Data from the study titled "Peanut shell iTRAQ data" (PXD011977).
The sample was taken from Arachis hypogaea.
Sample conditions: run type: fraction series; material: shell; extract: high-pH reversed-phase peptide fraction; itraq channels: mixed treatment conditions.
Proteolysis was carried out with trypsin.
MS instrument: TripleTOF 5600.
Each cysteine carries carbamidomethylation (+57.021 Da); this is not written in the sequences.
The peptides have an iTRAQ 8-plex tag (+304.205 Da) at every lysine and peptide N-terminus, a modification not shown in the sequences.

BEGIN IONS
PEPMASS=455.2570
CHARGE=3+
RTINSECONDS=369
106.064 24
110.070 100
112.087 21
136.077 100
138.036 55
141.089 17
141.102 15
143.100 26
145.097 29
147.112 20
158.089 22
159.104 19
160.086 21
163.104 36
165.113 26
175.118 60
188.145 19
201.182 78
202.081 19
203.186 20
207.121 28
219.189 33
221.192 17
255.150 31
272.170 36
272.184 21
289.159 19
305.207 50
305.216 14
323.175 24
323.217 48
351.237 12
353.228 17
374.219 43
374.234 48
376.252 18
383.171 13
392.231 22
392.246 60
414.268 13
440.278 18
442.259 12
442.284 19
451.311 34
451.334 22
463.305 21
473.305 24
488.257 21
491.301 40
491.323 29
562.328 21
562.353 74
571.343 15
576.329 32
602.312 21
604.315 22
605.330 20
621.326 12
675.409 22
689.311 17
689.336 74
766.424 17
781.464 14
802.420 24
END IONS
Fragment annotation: 175.118 is y1 +R; 289.159 is y2 +N; 488.257 is y4 +AQ; 602.312 is y5 +N; 689.336 is y6 +S; 802.420 is y7 +L; 392.246 is b1 +S; 491.323 is b2 +V; 562.353 is b3 +A; 473.305 is b2-H2O; 112.087 is imm R-NH3; 305.216 is whole tag
Call: SVALSNAQNR, 99%
PTMs: only the fixed ones | Monoisotopic mass: 1362.7522 Da | Mass error: -2.2 ppm | Bond coverage: 8 of 9 | Neutral mass: 1362.749 Da | Residues whose order the peaks leave open: A7-Q8